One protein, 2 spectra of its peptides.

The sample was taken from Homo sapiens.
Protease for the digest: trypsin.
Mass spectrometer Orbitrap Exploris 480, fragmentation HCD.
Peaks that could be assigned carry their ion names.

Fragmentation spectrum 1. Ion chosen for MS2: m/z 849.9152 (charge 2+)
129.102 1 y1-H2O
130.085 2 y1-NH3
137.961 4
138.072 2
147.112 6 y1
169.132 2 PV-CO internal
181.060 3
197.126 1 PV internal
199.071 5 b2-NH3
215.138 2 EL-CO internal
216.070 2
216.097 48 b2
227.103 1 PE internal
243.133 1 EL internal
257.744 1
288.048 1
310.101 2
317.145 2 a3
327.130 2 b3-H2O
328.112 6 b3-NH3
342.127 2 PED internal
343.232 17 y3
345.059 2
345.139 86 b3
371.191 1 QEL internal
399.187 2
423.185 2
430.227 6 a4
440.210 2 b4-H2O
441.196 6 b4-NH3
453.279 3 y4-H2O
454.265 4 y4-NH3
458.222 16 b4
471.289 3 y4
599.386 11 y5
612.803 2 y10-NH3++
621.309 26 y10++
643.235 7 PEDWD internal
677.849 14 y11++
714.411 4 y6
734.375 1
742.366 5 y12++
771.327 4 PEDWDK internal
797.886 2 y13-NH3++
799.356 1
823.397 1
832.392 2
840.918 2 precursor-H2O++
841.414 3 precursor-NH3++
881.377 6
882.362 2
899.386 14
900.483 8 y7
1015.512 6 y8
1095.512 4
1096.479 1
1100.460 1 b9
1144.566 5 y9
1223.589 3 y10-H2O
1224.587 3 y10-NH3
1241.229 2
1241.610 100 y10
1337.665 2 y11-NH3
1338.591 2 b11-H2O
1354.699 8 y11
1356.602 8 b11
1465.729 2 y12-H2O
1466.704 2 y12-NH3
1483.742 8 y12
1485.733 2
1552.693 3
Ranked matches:
1. SQELPEDWDKQPVK 99%

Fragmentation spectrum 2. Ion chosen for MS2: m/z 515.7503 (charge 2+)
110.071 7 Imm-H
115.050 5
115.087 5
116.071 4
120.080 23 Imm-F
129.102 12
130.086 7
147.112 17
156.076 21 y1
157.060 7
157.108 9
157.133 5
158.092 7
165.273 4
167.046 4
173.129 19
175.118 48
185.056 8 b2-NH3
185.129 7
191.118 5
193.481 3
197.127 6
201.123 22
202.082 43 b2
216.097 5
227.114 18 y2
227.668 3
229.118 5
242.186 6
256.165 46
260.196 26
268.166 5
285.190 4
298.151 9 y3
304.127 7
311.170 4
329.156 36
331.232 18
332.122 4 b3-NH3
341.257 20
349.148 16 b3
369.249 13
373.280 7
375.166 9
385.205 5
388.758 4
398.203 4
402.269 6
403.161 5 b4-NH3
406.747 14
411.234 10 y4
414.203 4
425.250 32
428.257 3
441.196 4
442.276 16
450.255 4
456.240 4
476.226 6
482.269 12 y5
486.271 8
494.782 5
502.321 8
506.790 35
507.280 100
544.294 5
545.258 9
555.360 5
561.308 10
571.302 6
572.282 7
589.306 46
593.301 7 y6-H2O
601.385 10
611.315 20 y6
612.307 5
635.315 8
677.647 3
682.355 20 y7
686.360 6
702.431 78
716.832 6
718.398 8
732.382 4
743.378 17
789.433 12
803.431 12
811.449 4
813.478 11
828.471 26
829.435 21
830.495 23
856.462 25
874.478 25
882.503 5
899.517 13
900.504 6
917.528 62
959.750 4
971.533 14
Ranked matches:
1. SNFAEALAAH 99%

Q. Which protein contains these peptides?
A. Protein disulfide-isomerase (P4HB, P07237).

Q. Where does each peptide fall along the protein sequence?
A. SNFAEALAAH (32-41), SQELPEDWDKQPVK (357-370).

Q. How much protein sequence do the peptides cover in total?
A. 24 of 508 residues, which is 5%.